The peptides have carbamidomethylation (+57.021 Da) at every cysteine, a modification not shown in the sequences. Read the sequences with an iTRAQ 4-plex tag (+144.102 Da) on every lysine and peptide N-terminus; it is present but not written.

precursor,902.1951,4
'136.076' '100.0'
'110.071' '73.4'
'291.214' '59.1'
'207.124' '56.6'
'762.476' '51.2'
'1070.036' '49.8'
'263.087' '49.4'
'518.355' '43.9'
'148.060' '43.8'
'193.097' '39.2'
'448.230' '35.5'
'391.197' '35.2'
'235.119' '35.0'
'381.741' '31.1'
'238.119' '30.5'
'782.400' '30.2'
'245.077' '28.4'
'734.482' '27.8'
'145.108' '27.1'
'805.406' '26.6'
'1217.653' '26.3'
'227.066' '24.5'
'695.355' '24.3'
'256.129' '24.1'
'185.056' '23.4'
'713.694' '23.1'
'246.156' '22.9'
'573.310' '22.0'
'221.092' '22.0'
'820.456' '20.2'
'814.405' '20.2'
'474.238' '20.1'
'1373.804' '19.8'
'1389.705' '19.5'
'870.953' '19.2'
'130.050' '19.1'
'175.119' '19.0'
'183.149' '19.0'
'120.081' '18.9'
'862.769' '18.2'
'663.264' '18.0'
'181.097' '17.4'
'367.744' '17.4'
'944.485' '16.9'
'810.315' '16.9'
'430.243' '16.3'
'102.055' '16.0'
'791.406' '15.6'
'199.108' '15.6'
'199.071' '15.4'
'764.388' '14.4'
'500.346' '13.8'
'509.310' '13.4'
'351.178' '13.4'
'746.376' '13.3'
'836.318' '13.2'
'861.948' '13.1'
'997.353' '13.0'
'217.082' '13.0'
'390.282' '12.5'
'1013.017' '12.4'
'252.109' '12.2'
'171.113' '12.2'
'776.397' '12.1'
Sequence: TKPFPWGDGN[+0.9840]HTLFHNPHVNPLPTGYEDE (85%)
Modifications: deamidation on N10
Molecular formula: C160[13C]6H233N41[15N]2O48
Bond coverage: 14 of 28
Source protein: Cytochrome c oxidase subunit 6A1, mitochondrial (Cox6a1, P43024)
Location: 83-111
Precursor neutral mass: 3604.751 Da
Matched peaks:
'136.076' '100.0' imm. Y
'110.071' '73.4' imm. H
'291.214' '59.1' unassigned
'207.124' '56.6' int PH-CO
'762.476' '51.2' b4
'1070.036' '49.8' b16^2
'263.087' '49.4' y2
'518.355' '43.9' b2
'148.060' '43.8' y1
'193.097' '39.2' int GY-CO
'448.230' '35.5' int NPHV
'391.197' '35.2' unassigned
'235.119' '35.0' int PH
'381.741' '31.1' b4^2
'238.119' '30.5' int PTG-H2O
'782.400' '30.2' unassigned
'245.077' '28.4' y2-H2O
'734.482' '27.8' a4
'145.108' '27.1' intact tag
'805.406' '26.6' b12-H2O^2
'1217.653' '26.3' b8
'227.066' '24.5' unassigned
'695.355' '24.3' b10^2
'256.129' '24.1' int PTG
'185.056' '23.4' unassigned
'713.694' '23.1' b16^3
'246.156' '22.9' b1
'573.310' '22.0' unassigned
'221.092' '22.0' int GY
'820.456' '20.2' unassigned
'814.405' '20.2' b12^2
'474.238' '20.1' unassigned
'1373.804' '19.8' unassigned
'1389.705' '19.5' b10
'870.953' '19.2' b13^2
'130.050' '19.1' y1-H2O
'175.119' '19.0' unassigned
'183.149' '19.0' unassigned
'120.081' '18.9' imm. F
'862.769' '18.2' b20^3
'663.264' '18.0' int PTGYED
'181.097' '17.4' int PT-H2O
'367.744' '17.4' unassigned
'944.485' '16.9' b14^2
'810.315' '16.9' y7
'430.243' '16.3' unassigned
'102.055' '16.0' imm. E
'791.406' '15.6' unassigned
'199.108' '15.6' int PT
'199.071' '15.4' unassigned
'764.388' '14.4' unassigned
'500.346' '13.8' b2-H2O
'509.310' '13.4' unassigned
'351.178' '13.4' int HVN
'746.376' '13.3' unassigned
'836.318' '13.2' unassigned
'861.948' '13.1' b13-H2O^2
'997.353' '13.0' unassigned
'217.082' '13.0' unassigned
'390.282' '12.5' unassigned
'1013.017' '12.4' b15^2
'252.109' '12.2' int HN
'171.113' '12.2' int PT-CO
'776.397' '12.1' unassigned

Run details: The sample was obtained from Mus musculus. Sample conditions: material: sperm; itraq mix: Cmtm4 knockout and wild type. Protease used: trypsin. The instrument was Q Exactive.